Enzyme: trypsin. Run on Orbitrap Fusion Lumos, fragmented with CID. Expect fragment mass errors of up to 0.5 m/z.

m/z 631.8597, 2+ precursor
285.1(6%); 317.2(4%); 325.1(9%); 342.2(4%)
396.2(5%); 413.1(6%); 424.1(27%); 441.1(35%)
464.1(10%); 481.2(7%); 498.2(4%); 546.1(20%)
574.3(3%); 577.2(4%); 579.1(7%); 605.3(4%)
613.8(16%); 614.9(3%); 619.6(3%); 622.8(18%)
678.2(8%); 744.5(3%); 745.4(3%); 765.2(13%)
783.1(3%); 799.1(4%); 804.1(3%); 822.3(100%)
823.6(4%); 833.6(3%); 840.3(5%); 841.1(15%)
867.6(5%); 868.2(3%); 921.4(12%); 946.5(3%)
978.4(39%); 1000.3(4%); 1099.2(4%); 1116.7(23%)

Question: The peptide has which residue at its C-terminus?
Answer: K, lysine.

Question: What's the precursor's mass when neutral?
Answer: 1261.705 Da, from (m/z − 1.00728) × 2.

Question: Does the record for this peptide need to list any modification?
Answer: No, nothing to report.

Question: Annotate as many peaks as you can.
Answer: 822.3: y8, 978.4: y10, 441.1: b5, 424.1: b5-17, 1116.7: b12, 546.1: y11^2+, 622.8: precursor-18^2+, 765.2: y7, 921.4: y9, 464.1: y4, 325.1: b4-17, 678.2: y6, 481.2: b6-17, 413.1: a5, 285.1: b3, 577.2: y5, 317.2: y3, 799.1: b9, 498.2: b6, 1000.3: b11-17, 342.2: b4, 946.5: b10

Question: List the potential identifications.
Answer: GNIGVGSTIFAVK (almost certain)

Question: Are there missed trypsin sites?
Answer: No, none.

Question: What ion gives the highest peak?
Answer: The m/z 822.3 peak is y8, meaning the last 8 residues (GSTIFAVK), charge 1+.

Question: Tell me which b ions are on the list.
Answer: b3, b4, b5, b6, b9, b10 and b12.

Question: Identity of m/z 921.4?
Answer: m/z 921.4 is assigned as y9, that is, the last 9 residues (VGSTIFAVK), charge 1+.